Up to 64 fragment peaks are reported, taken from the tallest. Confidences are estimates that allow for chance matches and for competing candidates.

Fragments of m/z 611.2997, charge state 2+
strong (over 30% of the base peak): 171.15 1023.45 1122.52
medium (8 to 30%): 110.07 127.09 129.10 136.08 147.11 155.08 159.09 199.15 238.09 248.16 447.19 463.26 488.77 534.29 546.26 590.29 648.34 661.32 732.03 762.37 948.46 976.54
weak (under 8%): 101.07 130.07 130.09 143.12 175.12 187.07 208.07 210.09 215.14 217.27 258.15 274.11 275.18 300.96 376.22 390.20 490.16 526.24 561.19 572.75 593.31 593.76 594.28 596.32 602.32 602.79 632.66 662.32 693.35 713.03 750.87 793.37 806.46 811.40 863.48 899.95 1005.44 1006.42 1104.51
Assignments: y1 147.11, y2 248.16, y3 376.22, y4 463.26, y5 534.29, y6 648.34, y7 811.40, y9 1023.45, y10 1122.52, b2 199.15, y1-H2O 129.10, y1-NH3 130.09, y9-H2O 1005.44, y9-NH3 1006.42, y10-H2O 1104.51, a2 171.15, p-NH3^2 602.79, internal N[Ammonia-loss]DYN 490.16, Q immonium 101.07, Y immonium 136.08
ID: VVN[Ammonia-loss]DYNASQTK
P(correct): 75%

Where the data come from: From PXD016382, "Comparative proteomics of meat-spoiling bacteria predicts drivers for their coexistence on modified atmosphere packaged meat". Experimental condition: material: bacterial cells; medium: meat simulation medium; time: exponential growth phase. Cleavage enzyme: trypsin. Tandem mass spectra were obtained on Q Exactive HF-X by means of HCD fragmentation.